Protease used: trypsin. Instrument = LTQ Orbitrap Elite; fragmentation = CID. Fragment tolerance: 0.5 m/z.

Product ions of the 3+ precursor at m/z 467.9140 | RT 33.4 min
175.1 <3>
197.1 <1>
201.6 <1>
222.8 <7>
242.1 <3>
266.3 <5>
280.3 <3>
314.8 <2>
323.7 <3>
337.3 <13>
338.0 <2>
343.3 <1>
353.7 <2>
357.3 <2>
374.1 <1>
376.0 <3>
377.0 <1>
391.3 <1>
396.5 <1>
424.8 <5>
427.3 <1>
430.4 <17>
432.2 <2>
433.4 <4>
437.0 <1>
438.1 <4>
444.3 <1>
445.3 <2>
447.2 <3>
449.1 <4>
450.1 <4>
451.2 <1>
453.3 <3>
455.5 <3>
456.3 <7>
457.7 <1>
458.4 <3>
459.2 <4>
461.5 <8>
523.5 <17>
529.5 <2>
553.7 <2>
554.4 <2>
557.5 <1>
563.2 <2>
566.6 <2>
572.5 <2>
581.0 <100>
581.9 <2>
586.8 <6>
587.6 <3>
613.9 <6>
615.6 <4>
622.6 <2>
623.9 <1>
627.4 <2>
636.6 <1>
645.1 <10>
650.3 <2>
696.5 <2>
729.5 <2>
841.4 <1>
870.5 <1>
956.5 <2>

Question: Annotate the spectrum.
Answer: [(175.1, "y1"), (266.3, "y4^2"), (337.3, "y6^2"), (523.5, "y9^2"), (581.0, "y10^2"), (645.1, "y11^2"), (242.1, "b2"), (430.4, "y8^2 or y11^3")]

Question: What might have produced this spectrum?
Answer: LKDWADAAEARR
Match confidence: 0.99

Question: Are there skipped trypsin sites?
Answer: 2 altogether: after K2 and R11.

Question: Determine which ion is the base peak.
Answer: m/z 581.0 is assigned as y10^2, that is, the last 10 residues (DWADAAEARR), charge 2+.

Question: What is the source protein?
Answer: Inorganic pyrophosphatase (ppa, A0A1E7YYR4), residues 152 to 163.

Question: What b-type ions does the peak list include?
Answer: b2.